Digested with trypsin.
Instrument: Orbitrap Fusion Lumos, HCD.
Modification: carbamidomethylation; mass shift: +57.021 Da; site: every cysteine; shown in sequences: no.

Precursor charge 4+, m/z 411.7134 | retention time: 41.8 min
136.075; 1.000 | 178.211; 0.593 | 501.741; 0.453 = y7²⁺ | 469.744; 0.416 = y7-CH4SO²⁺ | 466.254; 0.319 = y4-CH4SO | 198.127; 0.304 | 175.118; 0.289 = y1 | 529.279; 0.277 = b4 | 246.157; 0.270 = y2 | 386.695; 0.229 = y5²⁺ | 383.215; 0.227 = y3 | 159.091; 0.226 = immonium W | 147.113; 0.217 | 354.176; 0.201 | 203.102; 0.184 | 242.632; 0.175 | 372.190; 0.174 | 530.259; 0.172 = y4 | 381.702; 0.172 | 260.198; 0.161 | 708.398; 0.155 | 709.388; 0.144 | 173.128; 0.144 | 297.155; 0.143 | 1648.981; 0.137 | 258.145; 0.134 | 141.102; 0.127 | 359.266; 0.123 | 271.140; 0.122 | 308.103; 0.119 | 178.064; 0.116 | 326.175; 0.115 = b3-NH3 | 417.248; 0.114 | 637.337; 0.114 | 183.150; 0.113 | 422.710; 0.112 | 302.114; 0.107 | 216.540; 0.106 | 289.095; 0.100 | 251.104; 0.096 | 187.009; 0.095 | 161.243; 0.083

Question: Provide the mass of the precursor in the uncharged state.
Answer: 1642.824 Da; that is (m/z − 1.00728) times 4.

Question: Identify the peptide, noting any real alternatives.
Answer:
1) KVDWLTEK[+114.0429]M[+15.9949]HAR: 0.99

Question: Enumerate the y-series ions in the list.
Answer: y1, y2, y3, y4, y5 and y7.